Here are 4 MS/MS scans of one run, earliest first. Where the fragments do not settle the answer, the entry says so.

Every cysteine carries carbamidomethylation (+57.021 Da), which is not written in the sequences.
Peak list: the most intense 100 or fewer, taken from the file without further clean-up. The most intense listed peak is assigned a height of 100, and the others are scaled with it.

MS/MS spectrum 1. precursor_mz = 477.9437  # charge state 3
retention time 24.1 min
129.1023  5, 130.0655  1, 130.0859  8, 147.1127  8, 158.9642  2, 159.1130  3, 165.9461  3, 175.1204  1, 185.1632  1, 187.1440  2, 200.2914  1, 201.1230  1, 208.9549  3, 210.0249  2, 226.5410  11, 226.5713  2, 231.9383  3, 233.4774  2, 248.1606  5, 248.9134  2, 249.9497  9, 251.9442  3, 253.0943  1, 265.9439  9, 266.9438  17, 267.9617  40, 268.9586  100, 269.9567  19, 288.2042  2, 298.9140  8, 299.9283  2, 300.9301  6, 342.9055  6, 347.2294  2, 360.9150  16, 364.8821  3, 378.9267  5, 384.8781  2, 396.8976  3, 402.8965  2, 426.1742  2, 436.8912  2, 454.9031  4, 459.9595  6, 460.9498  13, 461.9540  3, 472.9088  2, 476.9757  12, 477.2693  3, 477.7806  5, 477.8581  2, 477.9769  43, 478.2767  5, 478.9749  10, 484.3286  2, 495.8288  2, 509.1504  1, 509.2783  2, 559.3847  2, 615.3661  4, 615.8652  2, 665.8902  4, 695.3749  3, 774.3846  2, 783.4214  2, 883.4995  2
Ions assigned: 147.1127 (y1+) | 248.1606 (y2+) | 347.2294 (y3+) | 559.3847 (y5+) | 615.3661 (y12++) | 665.8902 (y13++) | 774.3846 (b8+) | 129.1023 (y1-H2O+) | 130.0859 (y1-NH3+) | 615.8652 (y12++ M+1)
Top candidate: TTGRTEGAVLVVTK, strong
Formula: C61H110N18O21
Calculated monoisotopic mass: 1430.8093 Da
Protein: TATA-binding protein interacting (TIP20) domain-containing protein (FOMPIDRAFT_1061571, S8FI96)

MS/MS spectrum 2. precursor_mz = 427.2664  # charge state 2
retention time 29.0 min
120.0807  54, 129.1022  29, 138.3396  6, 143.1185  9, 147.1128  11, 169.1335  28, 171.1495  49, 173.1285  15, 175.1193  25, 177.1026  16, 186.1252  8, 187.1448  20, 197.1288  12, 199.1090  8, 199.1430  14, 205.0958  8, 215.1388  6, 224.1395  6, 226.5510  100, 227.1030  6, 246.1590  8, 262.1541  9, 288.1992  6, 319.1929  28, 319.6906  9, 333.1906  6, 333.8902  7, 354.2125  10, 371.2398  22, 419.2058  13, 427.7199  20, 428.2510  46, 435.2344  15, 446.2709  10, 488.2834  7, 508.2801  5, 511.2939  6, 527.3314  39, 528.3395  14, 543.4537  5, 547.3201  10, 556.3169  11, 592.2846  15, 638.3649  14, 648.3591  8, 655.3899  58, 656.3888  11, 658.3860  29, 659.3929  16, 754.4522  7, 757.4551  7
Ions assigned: 371.2398 (y3+) | 527.3314 (y5+) | 655.3899 (y6+) | 754.4522 (y7+) | 199.1430 (b2+) | 354.2125 (y3-NH3+) | 638.3649 (y6-NH3+) | 319.6906 (y6-NH3++) | 171.1495 (a2+) | 528.3395 (y5+ M+1) | 656.3888 (y6+ M+1)
Top candidate: VVQGVPRV, very strong
Formula: C38H68N12O10
Calculated monoisotopic mass: 852.5181 Da

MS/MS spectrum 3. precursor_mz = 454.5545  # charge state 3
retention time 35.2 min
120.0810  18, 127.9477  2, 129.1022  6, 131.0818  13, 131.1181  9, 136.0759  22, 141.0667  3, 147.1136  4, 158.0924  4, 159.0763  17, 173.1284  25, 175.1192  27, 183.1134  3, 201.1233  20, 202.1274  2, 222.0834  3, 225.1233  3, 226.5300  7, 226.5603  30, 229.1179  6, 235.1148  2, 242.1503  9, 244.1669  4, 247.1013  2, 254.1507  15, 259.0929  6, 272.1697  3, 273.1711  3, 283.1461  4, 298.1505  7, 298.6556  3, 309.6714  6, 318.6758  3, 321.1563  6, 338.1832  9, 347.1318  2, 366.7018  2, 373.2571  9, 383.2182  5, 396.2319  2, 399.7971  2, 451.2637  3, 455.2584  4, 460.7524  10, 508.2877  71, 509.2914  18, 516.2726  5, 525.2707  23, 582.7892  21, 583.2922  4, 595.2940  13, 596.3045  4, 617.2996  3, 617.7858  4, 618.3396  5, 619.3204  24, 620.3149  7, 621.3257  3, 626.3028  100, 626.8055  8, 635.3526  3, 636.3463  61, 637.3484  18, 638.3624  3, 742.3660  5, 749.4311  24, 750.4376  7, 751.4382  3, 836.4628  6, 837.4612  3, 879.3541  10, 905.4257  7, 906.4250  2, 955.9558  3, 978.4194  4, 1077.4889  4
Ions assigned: 175.1192 (y1+) | 338.1832 (y2+) | 508.2877 (y4+) | 636.3463 (y5+) | 318.6758 (y5++) | 158.0924 (y1-NH3+) | 321.1563 (y2-NH3+) | 619.3204 (y5-NH3+) | 136.0759 (immonium Y) | 509.2914 (y4+ M+1) | 637.3484 (y5+ M+1)
Top candidate: AYEAYQQAVYR, strong
Formula: C62H88N16O19
Calculated monoisotopic mass: 1360.6412 Da

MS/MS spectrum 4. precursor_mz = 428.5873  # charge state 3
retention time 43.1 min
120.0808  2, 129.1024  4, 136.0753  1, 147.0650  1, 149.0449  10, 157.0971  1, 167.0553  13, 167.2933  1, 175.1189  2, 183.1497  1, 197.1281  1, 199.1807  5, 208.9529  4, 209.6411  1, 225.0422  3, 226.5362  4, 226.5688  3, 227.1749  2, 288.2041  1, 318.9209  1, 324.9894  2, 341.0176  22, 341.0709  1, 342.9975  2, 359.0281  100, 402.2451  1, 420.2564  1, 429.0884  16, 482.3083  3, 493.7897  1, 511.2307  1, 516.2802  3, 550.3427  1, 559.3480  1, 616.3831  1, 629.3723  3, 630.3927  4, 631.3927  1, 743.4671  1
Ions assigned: 175.1189 (y1+) | 482.3083 (y4+) | 493.7897 (y9++) | 550.3427 (y10++) | 157.0971 (a2+) | 120.0808 (immonium F)
Top candidate: SPLASFAKPLPR, weak

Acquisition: The sample was taken from Fomitopsis pinicola. Protease: trypsin. Measurements were performed with Orbitrap Exploris 480 as the instrument.